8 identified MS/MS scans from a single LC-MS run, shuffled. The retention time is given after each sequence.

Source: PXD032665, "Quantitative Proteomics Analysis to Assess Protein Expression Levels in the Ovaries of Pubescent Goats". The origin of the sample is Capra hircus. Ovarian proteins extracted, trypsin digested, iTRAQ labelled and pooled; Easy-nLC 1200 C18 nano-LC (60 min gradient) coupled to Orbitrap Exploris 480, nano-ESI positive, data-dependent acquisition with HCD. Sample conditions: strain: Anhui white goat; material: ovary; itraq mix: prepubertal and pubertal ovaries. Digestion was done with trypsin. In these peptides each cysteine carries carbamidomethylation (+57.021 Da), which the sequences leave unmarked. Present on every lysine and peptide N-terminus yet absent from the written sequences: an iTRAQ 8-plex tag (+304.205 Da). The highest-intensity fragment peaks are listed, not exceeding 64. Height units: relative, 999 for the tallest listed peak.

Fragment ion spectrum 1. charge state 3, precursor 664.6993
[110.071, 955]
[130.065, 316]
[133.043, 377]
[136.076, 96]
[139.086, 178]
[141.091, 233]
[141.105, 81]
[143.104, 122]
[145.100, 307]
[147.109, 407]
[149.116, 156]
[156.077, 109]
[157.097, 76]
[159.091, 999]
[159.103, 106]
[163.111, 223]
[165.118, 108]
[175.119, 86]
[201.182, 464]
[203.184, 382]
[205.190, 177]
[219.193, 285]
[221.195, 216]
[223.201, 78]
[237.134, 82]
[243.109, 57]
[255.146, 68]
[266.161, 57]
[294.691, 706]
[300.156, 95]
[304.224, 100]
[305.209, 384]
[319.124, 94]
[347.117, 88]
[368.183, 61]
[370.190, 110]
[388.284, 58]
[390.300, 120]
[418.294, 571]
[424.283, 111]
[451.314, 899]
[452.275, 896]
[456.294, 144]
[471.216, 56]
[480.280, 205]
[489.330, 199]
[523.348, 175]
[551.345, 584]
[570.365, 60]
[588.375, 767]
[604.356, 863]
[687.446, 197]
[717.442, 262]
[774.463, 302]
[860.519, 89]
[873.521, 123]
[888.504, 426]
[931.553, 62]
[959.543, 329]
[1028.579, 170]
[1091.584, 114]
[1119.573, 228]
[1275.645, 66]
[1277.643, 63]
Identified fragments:
ion	m/z
y1	451.314
y2	588.375
y2^2	294.691
y3	687.446
y4	873.521
y8	1275.645
b1	418.294
b2	489.330
b3	604.356
b4	717.442
b5	774.463
b6	888.504
b7	959.543
b8	1119.573
y2-H2O	570.365
a1	390.300
int VH	237.134
int GNA	243.109
int ADL	300.156
int CW	347.117
imm H	110.071
imm C(cam)	133.043
imm W	159.091
intact tag	305.209
Interpretation: IADLGNACWVHK
Probability: 99%
Elution time: 43.4 minutes

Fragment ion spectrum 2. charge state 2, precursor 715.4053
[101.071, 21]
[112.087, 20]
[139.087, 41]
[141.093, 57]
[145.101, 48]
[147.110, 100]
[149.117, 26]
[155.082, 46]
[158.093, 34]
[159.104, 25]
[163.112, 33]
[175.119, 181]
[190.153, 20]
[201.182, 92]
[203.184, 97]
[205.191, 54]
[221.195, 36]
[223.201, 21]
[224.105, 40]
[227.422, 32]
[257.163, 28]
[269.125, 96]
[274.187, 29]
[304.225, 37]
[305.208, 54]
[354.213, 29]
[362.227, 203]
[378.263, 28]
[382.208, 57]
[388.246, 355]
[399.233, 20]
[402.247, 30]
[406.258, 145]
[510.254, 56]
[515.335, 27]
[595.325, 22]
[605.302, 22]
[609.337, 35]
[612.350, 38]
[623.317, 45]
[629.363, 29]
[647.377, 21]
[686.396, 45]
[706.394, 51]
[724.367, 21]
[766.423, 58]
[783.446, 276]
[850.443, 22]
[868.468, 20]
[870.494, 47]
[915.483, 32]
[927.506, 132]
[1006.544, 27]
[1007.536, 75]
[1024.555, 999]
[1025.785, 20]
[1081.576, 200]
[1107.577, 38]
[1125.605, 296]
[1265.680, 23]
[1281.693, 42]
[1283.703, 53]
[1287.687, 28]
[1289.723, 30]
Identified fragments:
ion	m/z
y1	175.119
y2	274.187
y3	402.247
y4	515.335
y5	629.363
y6	686.396
y7	783.446
y8	870.494
y9	927.506
y10	1024.555
b1	406.258
b4	647.377
b7	915.483
y1-NH3	158.093
y2-NH3	257.163
y5-NH3	612.350
y7-NH3	766.423
y10-H2O	1006.544
y10-NH3	1007.536
a1	378.263
precursor-H2O^2	706.394
int PG	155.082
int PGN	269.125
int PGNL	382.208
int PGNLQV	609.337
imm Q	101.071
imm R-NH3	112.087
Interpretation: TPGSPGNLQVR
Probability: 99%
Elution time: 29.1 minutes

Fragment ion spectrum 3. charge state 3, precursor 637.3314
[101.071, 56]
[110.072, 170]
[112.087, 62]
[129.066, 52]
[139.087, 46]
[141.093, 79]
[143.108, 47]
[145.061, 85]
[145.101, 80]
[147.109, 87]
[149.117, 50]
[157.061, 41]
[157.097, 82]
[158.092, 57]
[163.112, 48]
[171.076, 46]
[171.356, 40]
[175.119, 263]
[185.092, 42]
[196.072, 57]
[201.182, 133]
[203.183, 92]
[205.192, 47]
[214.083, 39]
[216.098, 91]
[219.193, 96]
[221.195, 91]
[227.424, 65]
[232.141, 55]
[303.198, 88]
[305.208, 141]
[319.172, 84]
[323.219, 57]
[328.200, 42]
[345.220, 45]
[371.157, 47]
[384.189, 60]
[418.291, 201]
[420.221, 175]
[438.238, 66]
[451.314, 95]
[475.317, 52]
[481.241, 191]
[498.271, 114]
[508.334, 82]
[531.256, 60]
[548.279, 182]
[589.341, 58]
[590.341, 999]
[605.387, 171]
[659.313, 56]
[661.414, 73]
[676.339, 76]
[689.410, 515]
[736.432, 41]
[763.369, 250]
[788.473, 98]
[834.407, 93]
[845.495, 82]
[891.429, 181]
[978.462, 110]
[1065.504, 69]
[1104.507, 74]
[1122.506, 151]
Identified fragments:
ion	m/z
y1	175.119
y2	232.141
y3	319.172
y4	420.221
y5	548.279
y6	676.339
y7	763.369
y8	834.407
y9	891.429
y10	978.462
y11	1065.504
y12	1122.506
b1	418.291
b2	475.317
b3	590.341
b4	689.410
b5	788.473
b6	845.495
y1-NH3	158.092
y5-NH3	531.256
y6-NH3	659.313
y12-H2O	1104.507
a4	661.414
int GA	129.066
int GS	145.061
int VG	157.097
int SQ	216.098
imm Q	101.071
imm R-NH3	112.087
Interpretation: IGDVVGSSGASQQTSGR
Probability: 99%
Elution time: 33.2 minutes

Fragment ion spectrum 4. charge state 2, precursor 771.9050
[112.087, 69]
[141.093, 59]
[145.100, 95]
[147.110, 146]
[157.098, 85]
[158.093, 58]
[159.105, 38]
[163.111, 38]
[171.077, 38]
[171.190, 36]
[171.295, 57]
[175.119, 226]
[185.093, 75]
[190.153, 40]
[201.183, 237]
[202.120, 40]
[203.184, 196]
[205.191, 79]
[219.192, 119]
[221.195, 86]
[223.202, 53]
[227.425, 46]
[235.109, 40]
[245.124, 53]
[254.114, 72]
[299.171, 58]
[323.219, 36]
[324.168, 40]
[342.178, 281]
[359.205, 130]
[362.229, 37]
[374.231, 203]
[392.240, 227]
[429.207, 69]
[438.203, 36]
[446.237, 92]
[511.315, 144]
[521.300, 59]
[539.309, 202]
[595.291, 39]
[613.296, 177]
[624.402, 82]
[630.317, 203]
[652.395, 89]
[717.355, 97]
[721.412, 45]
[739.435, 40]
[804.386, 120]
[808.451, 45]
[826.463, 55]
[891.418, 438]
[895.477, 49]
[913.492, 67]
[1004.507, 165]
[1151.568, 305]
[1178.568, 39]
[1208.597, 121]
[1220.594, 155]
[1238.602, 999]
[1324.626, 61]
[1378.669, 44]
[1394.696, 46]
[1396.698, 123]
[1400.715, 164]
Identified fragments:
ion	m/z
y1	175.119
y3	359.205
y4	446.237
y6	630.317
y7	717.355
y8	804.386
y9	891.418
y10	1004.507
y11	1151.568
b1	392.240
b2	539.309
b3	652.395
b4	739.435
b5	826.463
b6	913.492
y1-NH3	158.093
y2-NH3	245.124
y3-NH3	342.178
y4-NH3	429.207
y6-NH3	613.296
b2-H2O	521.300
b4-H2O	721.412
b5-H2O	808.451
b6-H2O	895.477
a2	511.315
a3	624.402
int SP-CO	157.098
int SP	185.093
imm R-NH3	112.087
Interpretation: SFISSSPSSPSR
Probability: 99%
Elution time: 30.7 minutes

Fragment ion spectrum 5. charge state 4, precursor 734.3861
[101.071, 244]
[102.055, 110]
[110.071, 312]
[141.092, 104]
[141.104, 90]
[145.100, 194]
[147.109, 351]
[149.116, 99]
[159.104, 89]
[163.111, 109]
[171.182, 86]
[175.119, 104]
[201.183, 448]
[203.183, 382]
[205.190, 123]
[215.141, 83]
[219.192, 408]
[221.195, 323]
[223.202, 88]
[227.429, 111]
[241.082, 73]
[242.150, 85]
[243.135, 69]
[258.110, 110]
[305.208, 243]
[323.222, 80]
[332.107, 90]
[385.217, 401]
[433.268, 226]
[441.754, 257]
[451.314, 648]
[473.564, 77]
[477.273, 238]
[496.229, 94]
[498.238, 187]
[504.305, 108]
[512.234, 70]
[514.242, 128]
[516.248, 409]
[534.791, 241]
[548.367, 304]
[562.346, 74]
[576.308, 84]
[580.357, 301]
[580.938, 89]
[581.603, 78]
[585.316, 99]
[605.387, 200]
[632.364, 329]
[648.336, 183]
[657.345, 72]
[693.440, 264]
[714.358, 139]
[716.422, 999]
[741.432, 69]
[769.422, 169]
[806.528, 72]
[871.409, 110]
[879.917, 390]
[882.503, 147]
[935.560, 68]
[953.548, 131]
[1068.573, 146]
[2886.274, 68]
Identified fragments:
ion	m/z
y1	451.314
y2	580.357
y3	693.440
y4	806.528
y5	935.560
b1	433.268
b2	504.305
b3	632.364
b4	769.422
b4^2	385.217
b5	882.503
b5^2	441.754
b6	953.548
b6^2	477.273
b7	1068.573
b7^2	534.791
b8^2	585.316
b10^2	657.345
b11^2	714.358
b14^2	879.917
y2-H2O	562.346
b8-H2O^2	576.308
b10-H2O^2	648.336
b14-NH3^2	871.409
a4	741.432
int LQ	242.150
int EL	243.135
int TDD	332.107
imm Q	101.071
imm E	102.055
imm H	110.071
Interpretation: QAQHLADTGSNTDDLQELLEK
Probability: 99%
Elution time: 44.8 minutes

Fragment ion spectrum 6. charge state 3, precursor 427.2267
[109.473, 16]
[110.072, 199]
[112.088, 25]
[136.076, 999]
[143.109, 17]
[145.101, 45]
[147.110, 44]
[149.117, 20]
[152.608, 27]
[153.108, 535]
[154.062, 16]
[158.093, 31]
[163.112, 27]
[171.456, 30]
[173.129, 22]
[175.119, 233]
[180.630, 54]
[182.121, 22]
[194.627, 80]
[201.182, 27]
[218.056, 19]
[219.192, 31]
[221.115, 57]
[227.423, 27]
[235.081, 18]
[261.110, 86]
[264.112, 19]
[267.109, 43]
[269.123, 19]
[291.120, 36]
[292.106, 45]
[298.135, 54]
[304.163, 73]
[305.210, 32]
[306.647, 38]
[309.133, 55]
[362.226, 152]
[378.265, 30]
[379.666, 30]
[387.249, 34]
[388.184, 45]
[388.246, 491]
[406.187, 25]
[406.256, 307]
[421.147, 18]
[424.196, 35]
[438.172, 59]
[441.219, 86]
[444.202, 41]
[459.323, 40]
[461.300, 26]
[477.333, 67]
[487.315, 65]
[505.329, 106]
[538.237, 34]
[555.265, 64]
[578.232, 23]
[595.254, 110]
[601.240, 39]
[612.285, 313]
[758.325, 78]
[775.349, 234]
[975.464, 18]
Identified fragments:
ion	m/z
y1	175.119
y2	304.163
y3	441.219
y3^2	221.115
y4	555.265
y5	612.285
y5^2	306.647
y6	775.349
y6^2	388.184
b1	406.256
b2	505.329
y1-NH3	158.093
y3-NH3	424.196
y4-NH3	538.237
y5-NH3	595.254
y5-NH3^2	298.135
y6-NH3	758.325
y6-NH3^2	379.666
b2-H2O	487.315
a1	378.265
a2	477.333
int HE	267.109
int GNH	309.133
int GNHE	438.172
imm H	110.072
imm R-NH3	112.088
imm Y	136.076
Interpretation: TVYGNHER
Probability: 99%
Elution time: 17.6 minutes

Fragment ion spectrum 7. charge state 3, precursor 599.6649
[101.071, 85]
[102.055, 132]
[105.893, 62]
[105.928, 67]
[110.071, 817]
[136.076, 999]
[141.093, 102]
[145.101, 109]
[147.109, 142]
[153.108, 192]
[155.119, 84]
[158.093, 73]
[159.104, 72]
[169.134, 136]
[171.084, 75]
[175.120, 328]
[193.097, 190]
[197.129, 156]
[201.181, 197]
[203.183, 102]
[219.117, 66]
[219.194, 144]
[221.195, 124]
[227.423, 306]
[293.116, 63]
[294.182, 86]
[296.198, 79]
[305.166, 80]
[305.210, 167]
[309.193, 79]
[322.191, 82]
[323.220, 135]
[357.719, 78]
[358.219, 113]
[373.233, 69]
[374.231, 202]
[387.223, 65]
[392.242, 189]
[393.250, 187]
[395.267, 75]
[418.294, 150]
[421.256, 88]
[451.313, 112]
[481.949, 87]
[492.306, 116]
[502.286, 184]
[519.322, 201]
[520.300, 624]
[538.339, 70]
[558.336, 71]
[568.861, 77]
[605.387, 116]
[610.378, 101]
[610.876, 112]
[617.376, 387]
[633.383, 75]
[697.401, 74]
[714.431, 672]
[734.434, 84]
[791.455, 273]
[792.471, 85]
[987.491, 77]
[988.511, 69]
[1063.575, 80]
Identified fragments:
ion	m/z
y1	175.120
y2	322.191
y3	421.256
y5	617.376
y5^2	309.193
y6	714.431
y6^2	357.719
y9	1063.575
b1	392.242
b2	520.300
b3	633.383
b4	734.434
b5	791.455
y1-NH3	158.093
y2-NH3	305.166
y6-NH3	697.401
y8-H2O	988.511
b2-H2O	502.286
a2	492.306
a3	605.387
int PV-CO	169.134
int PV	197.129
int YE	293.116
int PPV	294.182
int PVV	296.198
int PPVV	393.250
imm Q	101.071
imm E	102.055
imm Y	136.076
intact tag	305.210
Interpretation: SQLTGYEPPVVFR
Probability: 99%
Elution time: 46.7 minutes

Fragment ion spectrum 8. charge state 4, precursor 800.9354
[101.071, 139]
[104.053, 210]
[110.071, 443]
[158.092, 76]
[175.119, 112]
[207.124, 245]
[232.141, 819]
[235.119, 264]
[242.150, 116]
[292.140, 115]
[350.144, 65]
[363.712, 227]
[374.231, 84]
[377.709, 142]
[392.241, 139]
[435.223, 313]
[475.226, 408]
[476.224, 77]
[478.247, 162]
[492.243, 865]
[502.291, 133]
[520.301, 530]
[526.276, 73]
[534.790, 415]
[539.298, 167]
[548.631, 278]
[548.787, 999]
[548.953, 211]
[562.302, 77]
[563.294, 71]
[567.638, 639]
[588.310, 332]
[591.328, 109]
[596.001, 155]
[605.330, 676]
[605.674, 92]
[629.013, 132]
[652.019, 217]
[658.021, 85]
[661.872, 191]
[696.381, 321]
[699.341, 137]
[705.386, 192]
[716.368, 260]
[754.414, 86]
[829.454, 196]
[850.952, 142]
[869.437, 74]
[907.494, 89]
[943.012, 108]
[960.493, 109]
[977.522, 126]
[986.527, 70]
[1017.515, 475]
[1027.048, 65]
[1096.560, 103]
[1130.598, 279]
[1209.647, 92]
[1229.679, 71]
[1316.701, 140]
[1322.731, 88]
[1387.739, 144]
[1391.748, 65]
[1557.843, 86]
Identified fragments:
ion	m/z
y1	175.119
y2	232.141
y5	475.226
y6	588.310
y7	716.368
y8	829.454
y9	960.493
y10	1017.515
y11	1130.598
y12	1229.679
y13	1316.701
y14	1387.739
y16	1557.843
b1	392.241
b2	520.301
b4	754.414
b4^2	377.709
b5	869.437
b5^2	435.223
b6^2	492.243
b7	1096.560
b7^2	548.787
b8	1209.647
b8^2	605.330
b9	1322.731
b9^2	661.872
b10^2	705.386
b12^3	548.631
b13^2	850.952
b13^3	567.638
b14^2	907.494
b15^2	943.012
b15^3	629.013
b16^2	986.527
b16^3	658.021
y1-NH3	158.092
y7-NH3	699.341
b2-H2O	502.291
b10-H2O	1391.748
b10-H2O^2	696.381
b16-H2O^2	977.522
b17-H2O^2	1027.048
int PH-CO	207.124
int PH	235.119
int LQ	242.150
int PHG	292.140
int PHD	350.144
int PHGIAS	563.294
imm Q	101.071
imm M	104.053
imm H	110.071
Interpretation: SQPHDNIIISPHGIASVLGMLQLGADGR
Probability: 99%
Elution time: 58.0 minutes